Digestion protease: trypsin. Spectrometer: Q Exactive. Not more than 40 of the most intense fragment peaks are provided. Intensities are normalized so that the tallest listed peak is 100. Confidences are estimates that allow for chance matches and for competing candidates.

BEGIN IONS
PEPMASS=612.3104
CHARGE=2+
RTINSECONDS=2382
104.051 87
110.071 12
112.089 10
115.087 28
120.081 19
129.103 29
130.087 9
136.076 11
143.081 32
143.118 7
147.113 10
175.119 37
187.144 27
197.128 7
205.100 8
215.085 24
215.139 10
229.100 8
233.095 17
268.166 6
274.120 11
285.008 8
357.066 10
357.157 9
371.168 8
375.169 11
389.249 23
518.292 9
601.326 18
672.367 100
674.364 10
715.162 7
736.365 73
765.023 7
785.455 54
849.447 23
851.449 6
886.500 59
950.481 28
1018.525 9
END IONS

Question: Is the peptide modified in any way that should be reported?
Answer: Yes, this peptide has oxidation on M7.

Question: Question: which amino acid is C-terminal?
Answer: Arginine (R).

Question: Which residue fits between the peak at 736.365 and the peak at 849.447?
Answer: Observed 113.082, residue mass 113.084, matched to leucine or isoleucine (L/I).

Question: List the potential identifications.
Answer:
  AAMTLAM[Oxidation]ETLR, probability 99%

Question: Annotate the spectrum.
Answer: 175.119 y1; 389.249 y3; 518.292 y4; 736.365 y6; 849.447 y7; 143.081 b2; 274.120 b3; 375.169 b4; 601.326 y5-CH4SO; 672.367 y6-CH4SO; 785.455 y7-CH4SO; 886.500 y8-CH4SO; 357.157 b4-H2O; 115.087 a2; 187.144 internal TL-CO; 197.128 internal TL-H2O; 205.100 internal MT-CO; 215.085 internal MT-H2O; 215.139 internal TL; 233.095 internal MT; 104.051 immonium M

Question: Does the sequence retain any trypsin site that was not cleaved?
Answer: Missed sites: 0.